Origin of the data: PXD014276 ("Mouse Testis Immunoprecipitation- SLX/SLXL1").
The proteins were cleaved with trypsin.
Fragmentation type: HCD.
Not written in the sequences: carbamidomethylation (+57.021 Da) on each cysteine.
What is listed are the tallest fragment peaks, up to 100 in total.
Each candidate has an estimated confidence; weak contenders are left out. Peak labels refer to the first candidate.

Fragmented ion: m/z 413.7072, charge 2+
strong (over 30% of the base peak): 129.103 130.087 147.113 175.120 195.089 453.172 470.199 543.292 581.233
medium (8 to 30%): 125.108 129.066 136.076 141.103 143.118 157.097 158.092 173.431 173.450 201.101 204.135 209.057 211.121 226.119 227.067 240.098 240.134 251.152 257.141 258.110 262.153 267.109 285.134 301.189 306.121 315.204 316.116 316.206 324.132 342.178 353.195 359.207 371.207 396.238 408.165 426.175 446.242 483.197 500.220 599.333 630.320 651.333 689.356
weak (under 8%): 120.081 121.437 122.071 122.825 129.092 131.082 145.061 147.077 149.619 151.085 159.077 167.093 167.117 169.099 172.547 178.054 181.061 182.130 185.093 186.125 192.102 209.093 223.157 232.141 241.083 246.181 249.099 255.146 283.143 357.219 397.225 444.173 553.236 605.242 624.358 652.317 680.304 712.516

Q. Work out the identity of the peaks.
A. 147.11 [y1 +K], 246.18 [y2 +V], 689.36 [y6], 195.09 [b2 +HG], 324.13 [b3 +E], 453.17 [b4 +E], 581.23 [b5 +Q], 680.30 [b6 +V], 129.10 [y1-H2O], 130.09 [y1-NH3], 357.22 [y3-NH3], 306.12 [b3-H2O], 167.09 [a2], 553.24 [a5], 316.12 [internal GEE], 444.17 [internal GEEQ]

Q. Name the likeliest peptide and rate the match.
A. HGEEQVK
ID confidence: 0.98

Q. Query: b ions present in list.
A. b2, b3, b4, b5 and b6.

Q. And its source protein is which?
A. Phosphoglycerate mutase 2 (Pgam2, O70250), residues 107 to 113.

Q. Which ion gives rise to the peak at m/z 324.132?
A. m/z 324.132 is labelled b3, which refers to the first 3 residues (HGE), charge 1+.